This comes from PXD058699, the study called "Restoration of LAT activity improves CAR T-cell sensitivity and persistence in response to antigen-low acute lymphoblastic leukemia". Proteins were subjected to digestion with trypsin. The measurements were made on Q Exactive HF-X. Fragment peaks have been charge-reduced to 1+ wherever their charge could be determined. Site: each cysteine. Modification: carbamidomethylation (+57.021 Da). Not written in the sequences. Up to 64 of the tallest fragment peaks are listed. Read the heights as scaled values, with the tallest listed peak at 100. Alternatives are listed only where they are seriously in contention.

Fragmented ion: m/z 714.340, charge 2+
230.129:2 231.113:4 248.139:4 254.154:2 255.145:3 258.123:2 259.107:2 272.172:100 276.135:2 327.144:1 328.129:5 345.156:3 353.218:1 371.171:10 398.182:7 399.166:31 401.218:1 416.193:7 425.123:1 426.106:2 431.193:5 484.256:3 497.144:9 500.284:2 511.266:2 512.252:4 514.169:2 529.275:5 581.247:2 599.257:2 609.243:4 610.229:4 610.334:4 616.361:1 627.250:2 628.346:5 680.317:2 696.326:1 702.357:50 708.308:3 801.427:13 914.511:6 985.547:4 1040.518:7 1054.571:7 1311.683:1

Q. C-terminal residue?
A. Arginine, written R.

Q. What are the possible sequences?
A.
* QFS[Phospho]ALVPAFDPR | confident, 99%

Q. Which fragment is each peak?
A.
- 248.14: a2
- 255.15: y2-NH3
- 258.12: b2-H2O
- 259.11: b2-NH3
- 272.17: y2
- 276.14: b2
- 345.16: b3-H3PO4
- 401.22: y7²⁺
- 416.19: b4-H3PO4
- 425.12: b3-H2O
- 426.11: b3-NH3
- 431.19: internal-PAFD
- 497.14: b4-NH3
- 514.17: b4
- 529.28: b5-H3PO4
- 599.26: a5
- 609.24: b5-H2O
- 610.23: b5-NH3
- 627.25: b5
- 628.35: b6-H3PO4
- 702.36: y6
- 708.31: b6-H2O
- 801.43: y7
- 914.51: y8
- 985.55: y9
- 1054.57: y10-H3PO4

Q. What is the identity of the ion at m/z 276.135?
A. m/z 276.135 is b2: the first 2 residues (QF), charge 1+.